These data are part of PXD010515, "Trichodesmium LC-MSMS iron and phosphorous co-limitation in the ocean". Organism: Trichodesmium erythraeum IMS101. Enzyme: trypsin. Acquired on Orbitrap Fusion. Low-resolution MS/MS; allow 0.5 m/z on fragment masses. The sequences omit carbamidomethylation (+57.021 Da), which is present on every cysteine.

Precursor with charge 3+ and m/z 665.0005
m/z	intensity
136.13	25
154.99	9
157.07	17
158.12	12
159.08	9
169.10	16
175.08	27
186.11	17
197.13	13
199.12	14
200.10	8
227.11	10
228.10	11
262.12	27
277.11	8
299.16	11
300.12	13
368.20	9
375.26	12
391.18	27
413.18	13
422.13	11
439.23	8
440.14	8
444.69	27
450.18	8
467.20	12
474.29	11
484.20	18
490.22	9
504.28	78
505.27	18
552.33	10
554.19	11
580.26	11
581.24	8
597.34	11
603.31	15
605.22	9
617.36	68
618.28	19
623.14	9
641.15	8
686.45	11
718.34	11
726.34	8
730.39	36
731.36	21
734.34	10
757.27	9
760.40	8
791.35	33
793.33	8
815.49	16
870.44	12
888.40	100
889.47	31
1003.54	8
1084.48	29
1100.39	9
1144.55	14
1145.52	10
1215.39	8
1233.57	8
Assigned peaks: 175.08 (y1 +R), 262.12 (y2 +S), 391.18 (y3 +E), 504.28 (y4 +L), 617.36 (y5 +L), 730.39 (y6 +L), 888.40 (y8 +GT), 1003.54 (y9 +D), 1233.57 (y11 +DD), 791.35 (y14^2 +ALY), 186.11 (b2 +NA), 300.12 (b3 +N), 413.18 (b4 +I), 484.20 (b5 +A), 597.34 (b6 +L), 760.40 (b7 +Y), 157.07 (y1-H2O), 870.44 (y8-H2O), 467.20 (b5-NH3), 580.26 (b6-NH3), 136.13 (Y immonium), 505.27 (y4 isotope), 618.28 (y5 isotope), 731.36 (y6 isotope), 889.47 (y8 isotope)
Match: NANIALYDDDGTLLLESR
Match probability: 0.99
Modifications: none; Monoisotopic mass: 1991.9800 Da; Matched intensity: 60%; Bonds covered: 14 of 17; Order taken from the database: N1-A2, G11-T12